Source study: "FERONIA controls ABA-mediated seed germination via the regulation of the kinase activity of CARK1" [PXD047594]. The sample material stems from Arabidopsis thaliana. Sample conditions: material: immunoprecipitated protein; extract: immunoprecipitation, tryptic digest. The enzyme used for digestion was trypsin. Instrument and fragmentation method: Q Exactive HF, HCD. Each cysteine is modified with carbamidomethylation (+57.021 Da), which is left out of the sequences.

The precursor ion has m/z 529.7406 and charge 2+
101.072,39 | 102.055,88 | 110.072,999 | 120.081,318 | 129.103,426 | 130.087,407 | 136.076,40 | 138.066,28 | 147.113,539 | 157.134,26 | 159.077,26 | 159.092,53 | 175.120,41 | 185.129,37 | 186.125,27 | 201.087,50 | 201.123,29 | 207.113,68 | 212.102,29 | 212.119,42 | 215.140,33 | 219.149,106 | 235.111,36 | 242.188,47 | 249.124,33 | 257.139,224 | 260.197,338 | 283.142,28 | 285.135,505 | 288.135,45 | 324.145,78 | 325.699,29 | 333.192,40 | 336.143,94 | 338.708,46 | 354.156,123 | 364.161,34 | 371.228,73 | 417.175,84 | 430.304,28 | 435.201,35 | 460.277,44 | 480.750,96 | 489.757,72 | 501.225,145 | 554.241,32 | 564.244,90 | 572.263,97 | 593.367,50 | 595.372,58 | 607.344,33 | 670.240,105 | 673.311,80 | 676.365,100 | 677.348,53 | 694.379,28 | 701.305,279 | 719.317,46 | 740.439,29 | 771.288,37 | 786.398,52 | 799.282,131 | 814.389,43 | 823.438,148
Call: HFS[Phospho]FAEIK 0.98
Molecular formula: C47H68N11O15P
Cleavages seen: 6 of 7
Observed mass: 1057.467 Da
Annotated peaks:
mz,ion
102.06,Imm-E
110.07,Imm-H
120.08,Imm-F
129.10,y1-18
130.09,y1-17
147.11,y1
201.09,int. AE
242.19,y2-18
257.14,a2
260.20,y2
285.14,b2
354.16,b3-98
371.23,y3-18
460.28,y4
480.75,parent-98^2
501.23,b4-98
572.26,b5-98
607.34,y5
670.24,b5
676.37,y6-98
701.31,b6-98
771.29,a6
799.28,b6
814.39,b7-98
823.44,y7-98